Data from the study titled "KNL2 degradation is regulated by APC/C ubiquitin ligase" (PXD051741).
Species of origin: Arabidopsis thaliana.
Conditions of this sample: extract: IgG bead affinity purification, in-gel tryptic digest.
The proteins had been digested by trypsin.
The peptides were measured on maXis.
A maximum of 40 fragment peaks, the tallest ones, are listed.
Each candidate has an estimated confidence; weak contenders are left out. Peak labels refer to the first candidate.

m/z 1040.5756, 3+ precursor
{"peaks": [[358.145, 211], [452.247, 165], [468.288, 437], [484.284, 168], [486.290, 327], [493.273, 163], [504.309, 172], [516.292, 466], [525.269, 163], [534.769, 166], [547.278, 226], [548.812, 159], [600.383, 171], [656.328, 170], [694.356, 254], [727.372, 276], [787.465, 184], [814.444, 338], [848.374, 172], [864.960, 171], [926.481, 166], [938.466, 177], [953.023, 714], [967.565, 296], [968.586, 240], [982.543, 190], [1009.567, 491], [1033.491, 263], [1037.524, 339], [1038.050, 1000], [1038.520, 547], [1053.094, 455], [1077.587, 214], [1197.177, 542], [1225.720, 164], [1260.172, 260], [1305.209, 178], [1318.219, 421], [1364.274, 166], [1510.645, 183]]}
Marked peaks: y4 = 516.292; y8 = 967.565; y8^2 = 484.284; y9^2 +E = 548.812; y16^2 = 953.023; y17^2 +L = 1009.567; y18^2 +S = 1053.094; b5 = 486.290; b5-H2O = 468.288
Interpretation: AISTILESISSLPHLYGQIEPQLLPIMR
Estimated probability: 0.90
Molecular formula: C142H235N35O41S
Backbone bonds with an ion: 7 of 27
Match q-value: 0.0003
Measured neutral mass: 3118.705 Da